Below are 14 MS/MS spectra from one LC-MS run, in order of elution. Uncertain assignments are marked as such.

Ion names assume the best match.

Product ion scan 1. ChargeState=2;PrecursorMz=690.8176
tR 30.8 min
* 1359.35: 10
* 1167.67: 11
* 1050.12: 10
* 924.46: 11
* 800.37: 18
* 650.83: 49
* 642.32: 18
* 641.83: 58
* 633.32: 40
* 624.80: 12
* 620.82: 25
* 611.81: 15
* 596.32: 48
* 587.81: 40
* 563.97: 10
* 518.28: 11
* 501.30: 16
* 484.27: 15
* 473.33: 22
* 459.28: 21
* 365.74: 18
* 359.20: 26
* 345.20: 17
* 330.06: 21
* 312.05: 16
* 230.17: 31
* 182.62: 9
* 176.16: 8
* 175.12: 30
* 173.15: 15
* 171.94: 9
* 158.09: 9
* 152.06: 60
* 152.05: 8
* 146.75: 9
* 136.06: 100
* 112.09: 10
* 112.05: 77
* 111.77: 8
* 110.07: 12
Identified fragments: 175.12 y1 +R | 359.20 y3 +PS | 345.20 b1 +[TMT6plex]-D | 501.30 b2 +R | 158.09 y1-NH3 | 484.27 b2-NH3 | 924.46 b6-H3PO4 | 641.83 p-H3PO4++ | 112.09 immonium R-NH3 | 230.17 tag ion
What it could be:
#1 [TMT6plex]-DRPPC[Carbamidomethyl]S[Phospho]PSR (good)

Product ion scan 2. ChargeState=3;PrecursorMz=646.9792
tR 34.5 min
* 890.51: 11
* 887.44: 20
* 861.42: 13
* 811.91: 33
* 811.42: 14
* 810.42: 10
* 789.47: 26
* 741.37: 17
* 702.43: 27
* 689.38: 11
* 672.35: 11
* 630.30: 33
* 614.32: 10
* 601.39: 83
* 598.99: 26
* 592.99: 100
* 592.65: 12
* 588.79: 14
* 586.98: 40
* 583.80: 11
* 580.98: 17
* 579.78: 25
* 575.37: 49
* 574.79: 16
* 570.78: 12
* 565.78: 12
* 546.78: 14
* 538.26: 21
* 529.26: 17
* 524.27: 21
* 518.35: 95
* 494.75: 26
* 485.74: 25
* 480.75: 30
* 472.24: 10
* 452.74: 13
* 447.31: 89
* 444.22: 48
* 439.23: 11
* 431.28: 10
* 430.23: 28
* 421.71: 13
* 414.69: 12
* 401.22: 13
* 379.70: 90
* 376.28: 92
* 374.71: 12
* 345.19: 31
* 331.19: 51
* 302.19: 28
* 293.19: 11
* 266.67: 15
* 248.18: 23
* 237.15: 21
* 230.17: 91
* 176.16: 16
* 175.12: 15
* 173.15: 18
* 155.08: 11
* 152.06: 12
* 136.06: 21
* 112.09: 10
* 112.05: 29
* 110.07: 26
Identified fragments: 376.28 y1 +K[TMT6plex] | 447.31 y2 +A | 518.35 y3 +A | 237.15 b2++ +[TMT6plex]-SR | 689.38 b4 +SE | 345.19 b4++ | 601.39 y4-CH4SO | 702.43 y5-CH4SO | 374.71 y5-H2O++ | 789.47 y6-CH4SO | 890.51 y7-CH4SO | 672.35 b4-NH3 | 379.70 b5-H3PO4++ | 887.44 b6-H3PO4 | 444.22 b6-H3PO4++ | 494.75 b7-H3PO4++ | 538.26 b8-H3PO4++ | 588.79 b9-H3PO4++ | 614.32 p-H3PO4+++ | 112.09 immonium R-NH3 | 230.17 tag ion
What it could be:
#1 [TMT6plex]-SRSES[Phospho]ETSTM[Oxidation]AAK[TMT6plex] (firm)

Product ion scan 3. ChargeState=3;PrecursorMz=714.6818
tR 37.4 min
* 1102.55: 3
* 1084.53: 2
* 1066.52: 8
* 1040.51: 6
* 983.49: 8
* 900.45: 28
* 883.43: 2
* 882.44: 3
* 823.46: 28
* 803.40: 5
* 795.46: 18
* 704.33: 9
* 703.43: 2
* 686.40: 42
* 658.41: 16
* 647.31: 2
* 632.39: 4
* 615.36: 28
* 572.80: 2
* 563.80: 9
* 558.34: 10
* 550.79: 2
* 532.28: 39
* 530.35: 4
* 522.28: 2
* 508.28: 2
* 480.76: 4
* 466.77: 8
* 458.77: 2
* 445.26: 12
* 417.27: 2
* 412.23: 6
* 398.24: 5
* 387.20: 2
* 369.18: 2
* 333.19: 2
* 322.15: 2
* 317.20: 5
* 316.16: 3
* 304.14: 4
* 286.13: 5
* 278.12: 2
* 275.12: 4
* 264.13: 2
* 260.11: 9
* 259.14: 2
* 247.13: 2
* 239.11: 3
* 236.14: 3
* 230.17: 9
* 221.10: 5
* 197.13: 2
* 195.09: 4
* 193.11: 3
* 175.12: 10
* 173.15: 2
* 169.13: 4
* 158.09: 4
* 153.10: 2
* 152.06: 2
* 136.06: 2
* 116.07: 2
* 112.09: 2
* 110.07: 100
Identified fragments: 175.12 y1 +R | 333.19 y3 +GT | 532.28 y6 +GAA | 647.31 y7 +D | 704.33 y8 +G | 803.40 y9 +V | 900.45 y10 +P | 317.20 b1 +[TMT6plex]-S | 445.26 b2 +Q | 558.34 b3 +L | 615.36 b4 +G | 686.40 b5 +A | 823.46 b6 +H | 412.23 b6++ | 480.76 b7++ +H | 158.09 y1-NH3 | 259.14 y2-NH3 | 316.16 y3-NH3 | 387.20 y4-NH3 | 882.44 y10-H2O | 883.43 y10-NH3 | 983.49 y11-H3PO4 | 1084.53 y12-H3PO4 | 522.28 b8-H2O++ | 572.80 b9-H3PO4++ | 417.27 a2 | 530.35 a3 | 658.41 a5 | 795.46 a6 | 169.13 internal PV-CO | 197.13 internal PV | 221.10 internal HT-H2O | 239.11 internal HT | 247.13 internal HH-CO | 275.12 internal HH | 369.18 internal PVGD | 110.07 immonium H | 112.09 immonium R-NH3 | 230.17 tag ion
What it could be:
#1 [TMT6plex]-SQLGAHHTT[Phospho]PVGDGAAGTR (fair)
#2 [TMT6plex]-SQLGAHHT[Phospho]TPVGDGAAGTR (speculative)
The peaks do not settle the modification site.

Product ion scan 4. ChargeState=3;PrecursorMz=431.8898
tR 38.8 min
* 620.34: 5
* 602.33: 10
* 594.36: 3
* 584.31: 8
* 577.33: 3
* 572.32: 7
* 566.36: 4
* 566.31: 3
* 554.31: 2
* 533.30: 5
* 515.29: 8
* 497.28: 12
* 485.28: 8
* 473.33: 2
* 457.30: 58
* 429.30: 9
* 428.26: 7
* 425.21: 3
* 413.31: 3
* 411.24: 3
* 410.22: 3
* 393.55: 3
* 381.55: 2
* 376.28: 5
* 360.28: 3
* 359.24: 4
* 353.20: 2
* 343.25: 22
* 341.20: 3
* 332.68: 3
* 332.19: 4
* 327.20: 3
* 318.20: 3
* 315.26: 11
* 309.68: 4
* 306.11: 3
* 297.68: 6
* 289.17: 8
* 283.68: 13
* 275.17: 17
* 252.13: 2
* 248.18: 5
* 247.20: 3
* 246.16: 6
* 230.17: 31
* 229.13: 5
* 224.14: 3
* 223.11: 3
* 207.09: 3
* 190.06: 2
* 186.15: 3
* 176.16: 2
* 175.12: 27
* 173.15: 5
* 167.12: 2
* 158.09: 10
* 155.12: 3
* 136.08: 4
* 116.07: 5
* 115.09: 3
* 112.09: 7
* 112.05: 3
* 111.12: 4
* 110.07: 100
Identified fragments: 175.12 y1 +R | 246.16 y2 +A | 359.24 y3 +L | 533.30 y5 +SS | 343.25 b1 +[TMT6plex]-I | 457.30 b2 +N | 594.36 b3 +H | 297.68 b3++ | 158.09 y1-NH3 | 229.13 y2-NH3 | 428.26 y4-H2O | 515.29 y5-H2O | 602.33 y6-H3PO4 | 577.33 b3-NH3 | 289.17 b3-NH3++ | 332.19 b4-H3PO4++ | 315.26 a1 | 429.30 a2 | 566.36 a3 | 110.07 immonium H | 112.09 immonium R-NH3 | 230.17 tag ion
What it could be:
#1 [TMT6plex]-INHS[Phospho]SSLAR (tentative)
#2 [TMT6plex]-INHSSS[Phospho]LAR (tentative)
#3 [TMT6plex]-INHSS[Phospho]SLAR (speculative)
The peaks do not settle the modification site.

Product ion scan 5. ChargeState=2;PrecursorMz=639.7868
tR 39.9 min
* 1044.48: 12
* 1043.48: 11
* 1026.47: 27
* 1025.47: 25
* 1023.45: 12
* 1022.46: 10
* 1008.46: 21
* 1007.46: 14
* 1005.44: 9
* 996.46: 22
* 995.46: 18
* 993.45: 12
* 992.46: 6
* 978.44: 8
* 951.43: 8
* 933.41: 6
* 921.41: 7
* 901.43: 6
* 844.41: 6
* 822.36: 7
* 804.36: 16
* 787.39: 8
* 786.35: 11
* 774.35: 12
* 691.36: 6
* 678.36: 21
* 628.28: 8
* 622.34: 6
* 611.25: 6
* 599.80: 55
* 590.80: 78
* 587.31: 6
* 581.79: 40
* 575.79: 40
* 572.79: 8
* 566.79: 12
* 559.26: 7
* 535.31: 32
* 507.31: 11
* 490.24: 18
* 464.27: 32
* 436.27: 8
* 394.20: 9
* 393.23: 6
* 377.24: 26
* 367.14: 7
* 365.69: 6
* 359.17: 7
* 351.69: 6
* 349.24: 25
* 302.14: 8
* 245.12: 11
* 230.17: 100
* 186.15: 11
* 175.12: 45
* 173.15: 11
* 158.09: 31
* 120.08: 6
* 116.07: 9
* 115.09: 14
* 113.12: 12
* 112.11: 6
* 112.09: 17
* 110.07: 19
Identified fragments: 175.12 y1 +R | 490.24 y6 | 377.24 b1 +[TMT6plex]-F | 464.27 b2 +S | 535.31 b3 +A | 622.34 b4 +S | 158.09 y1-NH3 | 245.12 y2-NH3 | 302.14 y3-NH3 | 359.17 y4-NH3 | 559.26 y7-H3PO4 | 804.36 y10-H3PO4 | 691.36 b5-H3PO4 | 349.24 a1 | 436.27 a2 | 507.31 a3 | 590.80 p-H3PO4++ | 112.09 immonium R-NH3 | 120.08 immonium F | 230.17 tag ion
What it could be:
#1 [TMT6plex]-FSASS[Phospho]GGGGSR (firm)

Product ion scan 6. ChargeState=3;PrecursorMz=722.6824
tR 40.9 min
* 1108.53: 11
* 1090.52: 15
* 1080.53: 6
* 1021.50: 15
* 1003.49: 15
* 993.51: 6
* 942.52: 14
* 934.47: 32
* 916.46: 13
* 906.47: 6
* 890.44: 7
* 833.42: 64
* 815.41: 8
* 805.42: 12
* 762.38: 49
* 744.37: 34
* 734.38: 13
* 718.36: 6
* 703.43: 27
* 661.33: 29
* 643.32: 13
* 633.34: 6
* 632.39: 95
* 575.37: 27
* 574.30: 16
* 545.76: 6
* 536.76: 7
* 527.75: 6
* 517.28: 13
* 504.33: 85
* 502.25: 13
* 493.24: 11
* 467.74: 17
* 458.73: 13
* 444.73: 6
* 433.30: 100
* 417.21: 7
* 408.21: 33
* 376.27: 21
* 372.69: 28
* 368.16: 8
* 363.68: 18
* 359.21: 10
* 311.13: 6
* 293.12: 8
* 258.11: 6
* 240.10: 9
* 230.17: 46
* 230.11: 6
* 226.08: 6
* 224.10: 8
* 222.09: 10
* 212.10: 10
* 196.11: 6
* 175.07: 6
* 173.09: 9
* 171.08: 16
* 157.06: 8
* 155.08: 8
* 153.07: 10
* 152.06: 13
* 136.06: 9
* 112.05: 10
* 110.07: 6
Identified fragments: 376.27 y1 +K[TMT6plex] | 433.30 y2 +G | 504.33 y3 +A | 575.37 y4 +A | 632.39 y5 +G | 703.43 y6 +A | 359.21 b1 +[TMT6plex]-E | 517.28 b3 +GT | 574.30 b4 +G | 661.33 b5 +S | 762.38 b6 +T | 833.42 b7 +A | 934.47 b8 +T | 1021.50 b9 +S | 1108.53 b10 +S | 643.32 b5-H2O | 744.37 b6-H2O | 815.41 b7-H2O | 916.46 b8-H2O | 1003.49 b9-H2O | 1090.52 b10-H2O | 633.34 a5 | 734.38 a6 | 805.42 a7 | 906.47 a8 | 993.51 a9 | 1080.53 a10 | 155.08 internal TA-H2O | 157.06 internal SS-H2O | 173.09 internal TA | 175.07 internal SS | 212.10 internal TAG-H2O | 230.11 internal TAG | 230.17 tag ion
What it could be:
#1 [TMT6plex]-EGTGSTATSSSS[Phospho]TAGAAGK[TMT6plex] (tentative)
#2 [TMT6plex]-EGTGSTATSSS[Phospho]STAGAAGK[TMT6plex] (speculative)
#3 [TMT6plex]-EGTGSTATSSSST[Phospho]AGAAGK[TMT6plex] (speculative)
#4 [TMT6plex]-EGTGSTATSS[Phospho]SSTAGAAGK[TMT6plex] (speculative)
The peaks do not settle the modification site.

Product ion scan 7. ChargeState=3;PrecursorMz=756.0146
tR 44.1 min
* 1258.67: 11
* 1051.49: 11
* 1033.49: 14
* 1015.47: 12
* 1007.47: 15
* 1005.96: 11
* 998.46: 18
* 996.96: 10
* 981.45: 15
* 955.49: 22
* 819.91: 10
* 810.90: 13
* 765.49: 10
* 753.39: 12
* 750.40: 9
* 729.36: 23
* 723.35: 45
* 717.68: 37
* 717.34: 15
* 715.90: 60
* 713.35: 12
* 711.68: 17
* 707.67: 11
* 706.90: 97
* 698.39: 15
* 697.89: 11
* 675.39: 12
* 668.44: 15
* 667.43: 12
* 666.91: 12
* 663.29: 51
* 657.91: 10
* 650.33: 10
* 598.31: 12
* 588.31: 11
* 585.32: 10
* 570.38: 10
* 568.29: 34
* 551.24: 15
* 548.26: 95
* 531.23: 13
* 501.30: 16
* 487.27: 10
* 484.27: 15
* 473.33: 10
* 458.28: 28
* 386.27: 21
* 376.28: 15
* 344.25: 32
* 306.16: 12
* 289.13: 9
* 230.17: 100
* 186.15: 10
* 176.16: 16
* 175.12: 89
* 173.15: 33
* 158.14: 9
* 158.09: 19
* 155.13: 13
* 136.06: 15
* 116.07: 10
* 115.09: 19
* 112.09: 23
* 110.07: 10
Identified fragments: 175.12 y1 +R | 306.16 y2 +M | 548.26 y4 +NQ | 663.29 y5 +D | 568.29 y7++ +K[TMT6plex]D | 386.27 b1 +[TMT6plex]-R | 501.30 b2 +D | 158.09 y1-NH3 | 289.13 y2-NH3 | 531.23 y4-NH3 | 484.27 b2-NH3 | 598.31 b3-NH3 | 1033.49 b7-H3PO4 | 753.39 b9-H3PO4++ | 810.90 b10-H3PO4++ | 723.35 p-H3PO4+++ | 588.31 internal DK[TMT6plex]D | 112.09 immonium R-NH3 | 230.17 tag ion
What it could be:
#1 [TMT6plex]-RDNS[Phospho]SFDK[TMT6plex]DDNQMR (tentative)
#2 [TMT6plex]-RDNSS[Phospho]FDK[TMT6plex]DDNQMR (tentative)
The peaks do not settle the modification site.

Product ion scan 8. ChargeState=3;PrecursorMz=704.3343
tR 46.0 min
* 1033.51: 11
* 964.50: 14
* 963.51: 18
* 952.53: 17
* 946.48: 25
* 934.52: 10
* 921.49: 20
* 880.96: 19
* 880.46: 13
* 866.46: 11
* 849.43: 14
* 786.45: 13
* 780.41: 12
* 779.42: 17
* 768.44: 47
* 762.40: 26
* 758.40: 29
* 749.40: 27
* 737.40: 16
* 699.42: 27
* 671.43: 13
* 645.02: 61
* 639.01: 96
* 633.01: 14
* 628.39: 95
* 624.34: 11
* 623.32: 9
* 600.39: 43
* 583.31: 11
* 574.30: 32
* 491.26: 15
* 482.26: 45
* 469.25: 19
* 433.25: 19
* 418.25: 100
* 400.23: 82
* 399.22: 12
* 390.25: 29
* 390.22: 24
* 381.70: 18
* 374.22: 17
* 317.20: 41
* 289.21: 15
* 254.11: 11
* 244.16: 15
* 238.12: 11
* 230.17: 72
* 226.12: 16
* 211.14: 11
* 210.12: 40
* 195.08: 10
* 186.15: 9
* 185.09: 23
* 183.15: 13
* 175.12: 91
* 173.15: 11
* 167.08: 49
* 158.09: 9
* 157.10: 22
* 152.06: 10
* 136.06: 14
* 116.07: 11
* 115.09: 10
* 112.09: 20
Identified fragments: 175.12 y1 +R | 400.23 y3 +PQ | 317.20 b1 +[TMT6plex]-S | 418.25 b2 +T | 628.39 b4 +PL | 699.42 b5 +A | 158.09 y1-NH3 | 469.25 y4-H3PO4 | 779.42 y7-H3PO4 | 390.22 y7-H3PO4++ | 866.46 y8-H3PO4 | 963.51 y9-H3PO4 | 482.26 y9-H3PO4++ | 574.30 y11-H3PO4++ | 768.44 b6-H3PO4 | 952.53 b8-H3PO4 | 289.21 a1 | 390.25 a2 | 600.39 a4 | 671.43 a5 | 157.10 internal PS-CO | 167.08 internal PS-H2O | 183.15 internal PL-CO | 185.09 internal PS | 211.14 internal PL | 226.12 internal PQ | 112.09 immonium R-NH3 | 230.17 tag ion
What it could be:
#1 [TMT6plex]-STPLAS[Phospho]PSPSPGRS[Phospho]PQR (tentative)
#2 [TMT6plex]-STPLASPS[Phospho]PSPGRS[Phospho]PQR (speculative)
#3 [TMT6plex]-STPLAS[Phospho]PSPS[Phospho]PGRSPQR (speculative)
#4 [TMT6plex]-STPLASPS[Phospho]PS[Phospho]PGRSPQR (speculative)
The peaks do not settle the modification site.

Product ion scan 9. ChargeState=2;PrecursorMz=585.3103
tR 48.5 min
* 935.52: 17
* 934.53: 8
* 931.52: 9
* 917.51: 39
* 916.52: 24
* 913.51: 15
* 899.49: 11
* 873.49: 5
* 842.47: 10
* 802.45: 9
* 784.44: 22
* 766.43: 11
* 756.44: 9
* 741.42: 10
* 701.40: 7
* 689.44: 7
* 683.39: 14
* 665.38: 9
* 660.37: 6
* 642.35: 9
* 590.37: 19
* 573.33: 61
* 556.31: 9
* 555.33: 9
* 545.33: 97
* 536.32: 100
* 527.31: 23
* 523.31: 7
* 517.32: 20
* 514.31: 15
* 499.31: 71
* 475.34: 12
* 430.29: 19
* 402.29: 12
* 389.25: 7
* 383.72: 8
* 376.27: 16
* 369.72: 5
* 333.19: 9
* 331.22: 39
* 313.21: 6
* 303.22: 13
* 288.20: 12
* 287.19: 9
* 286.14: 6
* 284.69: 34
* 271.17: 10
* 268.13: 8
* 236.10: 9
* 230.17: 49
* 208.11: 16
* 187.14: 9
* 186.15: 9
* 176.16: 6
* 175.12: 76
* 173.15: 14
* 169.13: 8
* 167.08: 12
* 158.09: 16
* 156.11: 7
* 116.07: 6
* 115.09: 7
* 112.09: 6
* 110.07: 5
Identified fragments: 175.12 y1 +R | 288.20 y2 +I | 389.25 y3 +T | 573.33 y5 +PS | 331.22 b1 +[TMT6plex]-T | 430.29 b2 +V | 158.09 y1-NH3 | 271.17 y2-NH3 | 555.33 y5-H2O | 556.31 y5-NH3 | 642.35 y6-H3PO4 | 741.42 y7-H3PO4 | 499.31 b3-H3PO4 | 683.39 b5-H3PO4 | 784.44 b6-H3PO4 | 303.22 a1 | 402.29 a2 | 536.32 p-H3PO4++ | 268.13 internal PST-H2O | 286.14 internal PST | 112.09 immonium R-NH3 | 230.17 tag ion
What it could be:
#1 [TMT6plex]-TVS[Phospho]PSTIR (good)

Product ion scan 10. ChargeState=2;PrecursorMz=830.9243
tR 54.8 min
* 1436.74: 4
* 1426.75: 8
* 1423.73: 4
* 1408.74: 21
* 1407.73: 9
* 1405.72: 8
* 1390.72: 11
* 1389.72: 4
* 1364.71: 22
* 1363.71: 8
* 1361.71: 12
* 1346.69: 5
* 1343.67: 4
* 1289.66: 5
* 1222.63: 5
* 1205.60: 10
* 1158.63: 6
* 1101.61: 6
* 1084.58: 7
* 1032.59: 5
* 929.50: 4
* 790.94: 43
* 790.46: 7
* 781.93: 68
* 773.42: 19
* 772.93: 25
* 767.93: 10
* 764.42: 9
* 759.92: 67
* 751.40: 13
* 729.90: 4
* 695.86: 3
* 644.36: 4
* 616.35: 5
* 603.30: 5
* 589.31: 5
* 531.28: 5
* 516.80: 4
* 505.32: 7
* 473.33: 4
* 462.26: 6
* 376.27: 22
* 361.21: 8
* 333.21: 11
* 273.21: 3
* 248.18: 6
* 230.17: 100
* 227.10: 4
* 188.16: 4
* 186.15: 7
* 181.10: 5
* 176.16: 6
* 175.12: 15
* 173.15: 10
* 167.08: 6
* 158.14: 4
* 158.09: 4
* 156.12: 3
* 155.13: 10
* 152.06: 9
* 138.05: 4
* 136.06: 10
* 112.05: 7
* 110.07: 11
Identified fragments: 376.27 y1 +K[TMT6plex] | 505.32 y2 +E | 790.46 y4 +RE | 1032.59 y6 +IE | 516.80 y6++ | 361.21 b1 +[TMT6plex]-M | 462.26 b2 +T | 616.35 y3-H2O | 1101.61 y7-H3PO4 | 531.28 b3-H3PO4 | 644.36 b4-H3PO4 | 333.21 a1 | 781.93 p-H3PO4++ | 230.17 tag ion
What it could be:
#1 [TMT6plex]-MTS[Phospho]IEREEK[TMT6plex] (firm)

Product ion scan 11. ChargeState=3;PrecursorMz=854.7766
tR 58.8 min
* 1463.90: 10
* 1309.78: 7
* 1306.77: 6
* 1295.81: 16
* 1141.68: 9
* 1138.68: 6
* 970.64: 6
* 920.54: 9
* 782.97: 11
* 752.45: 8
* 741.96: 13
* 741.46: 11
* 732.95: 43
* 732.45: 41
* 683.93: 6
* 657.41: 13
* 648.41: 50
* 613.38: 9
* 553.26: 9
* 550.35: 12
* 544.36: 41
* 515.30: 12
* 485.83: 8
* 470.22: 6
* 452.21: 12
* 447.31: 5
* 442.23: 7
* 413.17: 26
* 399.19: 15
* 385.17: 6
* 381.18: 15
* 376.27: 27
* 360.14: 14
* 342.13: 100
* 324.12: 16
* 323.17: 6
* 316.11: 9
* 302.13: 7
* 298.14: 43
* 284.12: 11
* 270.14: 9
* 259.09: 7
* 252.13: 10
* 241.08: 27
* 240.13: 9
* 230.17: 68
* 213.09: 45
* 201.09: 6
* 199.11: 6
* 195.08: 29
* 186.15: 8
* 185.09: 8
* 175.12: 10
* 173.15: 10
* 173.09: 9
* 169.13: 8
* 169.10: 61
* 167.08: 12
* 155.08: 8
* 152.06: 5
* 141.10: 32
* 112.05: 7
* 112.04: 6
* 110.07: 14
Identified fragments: 376.27 y1 +K[TMT6plex] | 447.31 y2 +A | 544.36 y3 +P | 259.09 b2 +[Acetyl]-SE | 360.14 b3 +T | 613.38 y4-H3PO4 | 970.64 y5-H3PO4 | 485.83 y5-H3PO4++ | 550.35 y6-H3PO4++ | 1295.81 y8-H3PO4 | 648.41 y8-H3PO4++ | 683.93 y9-H3PO4++ | 1463.90 y10-H3PO4 | 732.45 y10-H3PO4++ | 782.97 y11-H3PO4++ | 241.08 b2-H2O | 342.13 b3-H2O | 413.17 b4-H2O | 240.13 internal APA | 252.13 internal TAP-H2O | 270.14 internal TAP | 284.12 internal ETA-H2O | 298.14 internal PAE | 302.13 internal ETA | 399.19 internal ETAP | 470.22 internal PAETA | 230.17 tag ion | 732.95 y10-H3PO4++ M+1
What it could be:
#1 [Acetyl]-SETAPAETATPAPVEK[TMT6plex]S[Phospho]PAK[TMT6plex] (firm)

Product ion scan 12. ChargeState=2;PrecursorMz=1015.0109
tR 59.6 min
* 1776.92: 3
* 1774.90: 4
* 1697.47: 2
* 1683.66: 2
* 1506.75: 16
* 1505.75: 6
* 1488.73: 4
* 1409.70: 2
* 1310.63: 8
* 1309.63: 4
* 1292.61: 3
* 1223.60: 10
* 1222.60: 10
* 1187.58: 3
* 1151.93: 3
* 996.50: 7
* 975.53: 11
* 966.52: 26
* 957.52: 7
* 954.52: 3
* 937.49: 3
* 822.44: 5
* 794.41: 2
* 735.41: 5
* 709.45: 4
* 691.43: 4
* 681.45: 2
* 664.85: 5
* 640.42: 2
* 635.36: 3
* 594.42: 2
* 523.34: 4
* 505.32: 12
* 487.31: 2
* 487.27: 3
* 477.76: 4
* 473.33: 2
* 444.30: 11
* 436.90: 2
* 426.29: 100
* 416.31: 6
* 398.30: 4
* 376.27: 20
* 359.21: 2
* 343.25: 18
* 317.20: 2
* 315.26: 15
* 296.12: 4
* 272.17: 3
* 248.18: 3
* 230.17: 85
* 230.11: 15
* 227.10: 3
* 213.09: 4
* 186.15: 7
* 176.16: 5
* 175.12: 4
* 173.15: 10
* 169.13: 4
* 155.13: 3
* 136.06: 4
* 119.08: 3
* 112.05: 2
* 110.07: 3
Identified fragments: 376.27 y1 +K[TMT6plex] | 505.32 y2 +E | 735.41 y4 +TE | 822.44 y5 +S | 996.50 y7 +SS | 1222.60 y9 +PE | 1309.63 y10 +S | 1505.75 y12 +PV | 343.25 b1 +[TMT6plex]-L | 487.31 y2-H2O | 1292.61 y10-NH3 | 1488.73 y12-NH3 | 426.29 b2-H3PO4 | 523.34 b3-H3PO4 | 709.45 b5-H3PO4 | 315.26 a1 | 227.10 internal PE | 230.17 tag ion | 1223.60 y9 M+1
What it could be:
#1 [TMT6plex]-LT[Phospho]PVSPESSSTEEK[TMT6plex] (good)
#2 [TMT6plex]-LTPVS[Phospho]PESSSTEEK[TMT6plex] (speculative)
The peaks do not settle the modification site.

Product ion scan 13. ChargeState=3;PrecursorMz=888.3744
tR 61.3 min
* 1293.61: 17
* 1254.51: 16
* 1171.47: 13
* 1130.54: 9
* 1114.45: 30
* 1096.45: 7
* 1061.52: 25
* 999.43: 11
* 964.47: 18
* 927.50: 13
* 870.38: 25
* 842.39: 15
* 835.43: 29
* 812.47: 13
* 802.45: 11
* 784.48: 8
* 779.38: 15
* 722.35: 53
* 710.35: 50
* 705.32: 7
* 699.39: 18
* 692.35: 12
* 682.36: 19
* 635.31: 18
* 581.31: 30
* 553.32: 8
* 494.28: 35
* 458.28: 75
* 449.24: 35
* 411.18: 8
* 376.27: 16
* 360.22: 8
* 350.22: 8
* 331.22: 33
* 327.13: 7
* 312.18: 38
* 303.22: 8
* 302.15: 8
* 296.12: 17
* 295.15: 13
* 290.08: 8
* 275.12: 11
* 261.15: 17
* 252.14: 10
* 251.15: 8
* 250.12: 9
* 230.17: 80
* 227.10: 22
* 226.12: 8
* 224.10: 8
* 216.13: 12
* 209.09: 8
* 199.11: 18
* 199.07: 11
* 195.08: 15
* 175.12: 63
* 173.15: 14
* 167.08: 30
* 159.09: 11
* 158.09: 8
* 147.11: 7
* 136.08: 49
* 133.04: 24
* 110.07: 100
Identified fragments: 175.12 y1 +R | 312.18 y2 +H | 449.24 y3 +H | 635.31 y4 +W | 722.35 y5 +S | 835.43 y6 +I | 964.47 y7 +E | 1061.52 y8 +P | 331.22 b1 +[TMT6plex]-T | 494.28 b2 +Y | 581.31 b3 +S | 710.35 b4 +E | 870.38 b5 +C[Carbamidomethyl] | 999.43 b6 +E | 1114.45 b7 +D | 1171.47 b8 +G | 158.09 y1-NH3 | 295.15 y2-NH3 | 705.32 y5-NH3 | 1130.54 y9-H3PO4 | 1293.61 y10-H3PO4 | 692.35 b4-H2O | 1096.45 b7-H2O | 1254.51 b9-H2O | 303.22 a1 | 553.32 a3 | 682.36 a4 | 842.39 a5 | 199.11 internal PE-CO | 209.09 internal PE-H2O | 227.10 internal PE | 275.12 internal HH | 290.08 internal EC[Carbamidomethyl] | 411.18 internal SWH | 110.07 immonium H | 133.04 immonium C(cam) | 136.08 immonium Y | 159.09 immonium W | 230.17 tag ion
What it could be:
#1 [TMT6plex]-TYSEC[Carbamidomethyl]EDGTYS[Phospho]PEISWHHR (firm)

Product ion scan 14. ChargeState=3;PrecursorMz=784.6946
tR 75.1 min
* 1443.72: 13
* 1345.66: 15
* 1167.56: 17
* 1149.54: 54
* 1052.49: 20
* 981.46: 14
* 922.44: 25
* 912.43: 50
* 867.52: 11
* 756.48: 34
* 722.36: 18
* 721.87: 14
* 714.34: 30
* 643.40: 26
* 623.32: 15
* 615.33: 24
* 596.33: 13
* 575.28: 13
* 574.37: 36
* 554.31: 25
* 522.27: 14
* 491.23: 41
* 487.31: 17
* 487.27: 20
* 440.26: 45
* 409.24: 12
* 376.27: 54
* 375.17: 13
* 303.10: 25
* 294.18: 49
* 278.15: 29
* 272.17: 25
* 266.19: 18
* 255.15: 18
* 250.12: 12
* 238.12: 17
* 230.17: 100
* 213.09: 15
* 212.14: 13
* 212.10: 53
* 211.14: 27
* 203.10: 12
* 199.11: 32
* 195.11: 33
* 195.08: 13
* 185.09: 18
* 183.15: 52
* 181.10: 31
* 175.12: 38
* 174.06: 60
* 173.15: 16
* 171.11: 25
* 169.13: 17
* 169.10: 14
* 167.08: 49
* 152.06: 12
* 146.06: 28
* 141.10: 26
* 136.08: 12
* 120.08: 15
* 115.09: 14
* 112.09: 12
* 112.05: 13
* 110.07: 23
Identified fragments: 175.12 y1 +R | 272.17 y2 +P | 440.26 y4 +PA | 554.31 y5 +N | 714.34 y6 +C[Carbamidomethyl] | 912.43 y8 +PT | 174.06 b1 +[Acetyl]-M | 303.10 b2 +E | 255.15 y2-NH3 | 981.46 y9-H3PO4 | 491.23 y9-H3PO4++ | 1052.49 y10-H3PO4 | 1149.54 y11-H3PO4 | 575.28 y11-H3PO4++ | 1345.66 y13-H3PO4 | 721.87 y14-H3PO4++ | 146.06 a1 | 294.18 internal PPV | 409.24 internal PTPL | 112.09 immonium R-NH3 | 722.36 y14-H3PO4++ M+1
What it could be:
#1 [Acetyl]-METPTPLPPVPAS[Phospho]PTC[Carbamidomethyl]NPAPR (firm)

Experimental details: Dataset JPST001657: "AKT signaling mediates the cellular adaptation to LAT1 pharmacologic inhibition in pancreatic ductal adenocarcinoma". Species: Homo sapiens. The proteins underwent trypsin digestion. Measured on Q Exactive.